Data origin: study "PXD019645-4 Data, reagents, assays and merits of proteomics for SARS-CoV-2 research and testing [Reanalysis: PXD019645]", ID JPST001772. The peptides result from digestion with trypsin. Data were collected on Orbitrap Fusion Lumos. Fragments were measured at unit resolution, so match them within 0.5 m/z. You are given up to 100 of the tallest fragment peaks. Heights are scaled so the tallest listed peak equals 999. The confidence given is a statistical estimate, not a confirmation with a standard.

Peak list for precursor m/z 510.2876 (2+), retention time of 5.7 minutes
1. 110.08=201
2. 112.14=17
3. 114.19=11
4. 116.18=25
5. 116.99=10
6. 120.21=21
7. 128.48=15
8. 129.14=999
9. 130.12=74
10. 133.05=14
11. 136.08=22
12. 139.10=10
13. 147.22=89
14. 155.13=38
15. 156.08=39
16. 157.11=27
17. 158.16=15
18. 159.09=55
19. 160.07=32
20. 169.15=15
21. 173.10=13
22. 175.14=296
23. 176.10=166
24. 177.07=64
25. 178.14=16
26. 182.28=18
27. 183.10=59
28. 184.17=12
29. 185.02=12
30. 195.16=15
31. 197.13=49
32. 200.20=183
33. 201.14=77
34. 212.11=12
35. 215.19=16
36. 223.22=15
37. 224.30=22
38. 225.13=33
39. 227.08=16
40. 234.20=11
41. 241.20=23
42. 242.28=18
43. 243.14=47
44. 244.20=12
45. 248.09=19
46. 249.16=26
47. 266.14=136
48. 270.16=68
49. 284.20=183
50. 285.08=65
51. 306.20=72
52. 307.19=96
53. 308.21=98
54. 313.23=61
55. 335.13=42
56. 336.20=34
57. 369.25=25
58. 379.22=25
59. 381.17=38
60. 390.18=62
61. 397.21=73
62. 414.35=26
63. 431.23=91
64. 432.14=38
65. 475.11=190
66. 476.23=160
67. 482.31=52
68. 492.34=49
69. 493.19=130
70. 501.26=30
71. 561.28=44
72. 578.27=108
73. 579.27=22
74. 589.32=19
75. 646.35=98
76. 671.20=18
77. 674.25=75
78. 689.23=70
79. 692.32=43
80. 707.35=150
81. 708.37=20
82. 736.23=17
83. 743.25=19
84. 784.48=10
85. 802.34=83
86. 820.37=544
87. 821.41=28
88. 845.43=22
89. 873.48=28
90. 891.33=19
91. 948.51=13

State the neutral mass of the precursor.
Multiplying (m/z − 1.00728) by 2 gives a neutral mass of 1018.561 Da.

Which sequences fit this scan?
{"AKLEFFHK": "99%"}

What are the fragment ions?
110.08 (Imm-H), 120.21 (Imm-F), 129.14 (y1-H2O), 147.22 (y1), 183.10 (b2-NH3), 200.20 (b2), 266.14 (y2-H2O), 284.20 (y2), 313.23 (b3), 431.23 (y3), 475.11 (y7 2+), 501.26 (p-H2O 2+), 578.27 (y4), 579.27 (y4 isotope), 707.35 (y5), 708.37 (y5 isotope), 802.34 (y6-H2O), 820.37 (y6), 821.41 (y6 isotope), 845.43 (a7), 873.48 (b7)

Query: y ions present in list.
y1, y2, y3, y4, y5, y6 and y7.

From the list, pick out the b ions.
b2, b3 and b7.

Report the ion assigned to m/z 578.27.
The ion observed at m/z 578.27 is y4. It represents the last 4 residues (FFHK), charge 1+.

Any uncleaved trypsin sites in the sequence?
The count is 1, after K2.